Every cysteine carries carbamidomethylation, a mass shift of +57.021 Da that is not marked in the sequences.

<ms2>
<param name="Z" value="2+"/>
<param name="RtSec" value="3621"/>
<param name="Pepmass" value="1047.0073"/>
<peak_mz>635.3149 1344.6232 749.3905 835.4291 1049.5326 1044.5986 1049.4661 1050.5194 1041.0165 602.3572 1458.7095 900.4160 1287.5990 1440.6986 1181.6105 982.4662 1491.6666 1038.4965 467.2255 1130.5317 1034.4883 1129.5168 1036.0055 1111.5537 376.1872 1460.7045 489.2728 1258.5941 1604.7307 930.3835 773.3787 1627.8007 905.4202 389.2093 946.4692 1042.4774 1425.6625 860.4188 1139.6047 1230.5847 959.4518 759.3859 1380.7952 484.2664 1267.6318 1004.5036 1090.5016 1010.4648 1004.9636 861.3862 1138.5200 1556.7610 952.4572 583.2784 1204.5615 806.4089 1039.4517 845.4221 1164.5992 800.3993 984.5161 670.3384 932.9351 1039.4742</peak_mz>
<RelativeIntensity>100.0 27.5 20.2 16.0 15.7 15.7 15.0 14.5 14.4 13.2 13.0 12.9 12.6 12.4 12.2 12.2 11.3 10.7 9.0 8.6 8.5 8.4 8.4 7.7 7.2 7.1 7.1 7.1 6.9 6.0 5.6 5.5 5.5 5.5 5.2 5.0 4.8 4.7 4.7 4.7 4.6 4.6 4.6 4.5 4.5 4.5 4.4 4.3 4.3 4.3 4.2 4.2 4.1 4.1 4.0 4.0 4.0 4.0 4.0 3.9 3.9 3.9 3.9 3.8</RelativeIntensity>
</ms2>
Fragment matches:
376.1872: b3
467.2255: y3
489.2728: b4
602.3572: b5
635.3149: y5
749.3905: b6
806.4089: b7
835.4291: y7
845.4221: b8-H2O
932.9351: y16²⁺
946.4692: b9-H2O
982.4662: y8
1038.4965: prec-NH3²⁺
1111.5537: b10
1129.5168: y9
1230.5847: y10
1258.5941: b11
1287.5990: y11
1344.6232: y12
1440.6986: b13-H2O
1458.7095: b13
1491.6666: y13
1604.7307: y14
Interpretation: VEFILM[Oxidation]GGTFM[Oxidation]SLPAEYR
Confidence in the match: 0.99
Modified residues: oxidation on M6 and oxidation on M11
Molecular formula: C95H145N21O28S2
Mass error: -0.4 ppm
Intensity explained: 55%
Protein match: Elongator complex protein 3 (HAG3, Q93ZR1)
Organism: Arabidopsis thaliana
Measured neutral mass: 2092.000 Da
Residues whose order the peaks leave open: V1-E2, S12-L13, P14-A15, E16-R18

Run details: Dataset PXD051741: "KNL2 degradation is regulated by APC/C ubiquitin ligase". Material from Arabidopsis thaliana was analysed. Sample details: extract: IgG bead affinity purification, in-gel tryptic digest. Protein cleavage by trypsin. The spectra were recorded on maXis.